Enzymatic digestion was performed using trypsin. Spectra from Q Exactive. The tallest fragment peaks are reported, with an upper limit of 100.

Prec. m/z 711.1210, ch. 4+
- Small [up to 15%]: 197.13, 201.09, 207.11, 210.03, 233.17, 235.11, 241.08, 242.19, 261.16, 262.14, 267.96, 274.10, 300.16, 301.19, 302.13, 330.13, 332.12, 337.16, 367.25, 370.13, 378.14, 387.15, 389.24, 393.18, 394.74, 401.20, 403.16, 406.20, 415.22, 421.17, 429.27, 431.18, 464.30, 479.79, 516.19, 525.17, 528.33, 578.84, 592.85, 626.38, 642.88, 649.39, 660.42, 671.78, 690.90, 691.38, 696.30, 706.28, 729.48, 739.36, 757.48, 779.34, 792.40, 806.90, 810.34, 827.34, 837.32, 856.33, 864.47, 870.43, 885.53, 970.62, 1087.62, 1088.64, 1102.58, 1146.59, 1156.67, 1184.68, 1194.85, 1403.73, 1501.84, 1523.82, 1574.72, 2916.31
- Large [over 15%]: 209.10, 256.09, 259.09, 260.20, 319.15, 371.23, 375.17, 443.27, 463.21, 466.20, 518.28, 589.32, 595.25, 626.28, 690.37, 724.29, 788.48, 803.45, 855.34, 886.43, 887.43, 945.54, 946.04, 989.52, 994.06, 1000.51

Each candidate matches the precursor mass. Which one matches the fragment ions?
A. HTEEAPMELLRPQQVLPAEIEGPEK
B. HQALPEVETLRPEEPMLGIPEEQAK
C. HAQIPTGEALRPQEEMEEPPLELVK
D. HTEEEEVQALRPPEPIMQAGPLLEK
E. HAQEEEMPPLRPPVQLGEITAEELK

E, peptide HAQEEEMPPLRPPVQLGEITAEELK.

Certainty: 99%
Fragment ions:
197.13 → int PV
201.09 → int AE
209.10 → b2
241.08 → int EE-H2O
242.19 → y2-H2O
259.09 → int EE
260.20 → y2
300.16 → int LGE
302.13 → int TAE
319.15 → b3-H2O
330.13 → int AEE
337.16 → b3
367.25 → int PLR
371.23 → y3-H2O
387.15 → int QEE
389.24 → y3
415.22 → int EITA
431.18 → int TAEE
464.30 → int PPLR
466.20 → b4
516.19 → int QEEE
518.28 → y4
589.32 → y5
595.25 → b5
660.42 → int PLRPPV
690.37 → y6
696.30 → a6
706.28 → b6-H2O
724.29 → b6
803.45 → y7
827.34 → a7
837.32 → b7-H2O
855.34 → b7
870.43 → b15++
945.54 → y17++
946.04 → y17++ 13C
989.52 → y9
994.06 → y18++
1523.82 → y14
Likely co-fragmented peptide: ADSFIFIYGGSDK (2+, m/z 710.34): y2 262.14, b3 274.10, y4 406.20, b4 421.17, y5 463.21, y6 626.28, y7 739.36, y8 886.43, y10 1146.59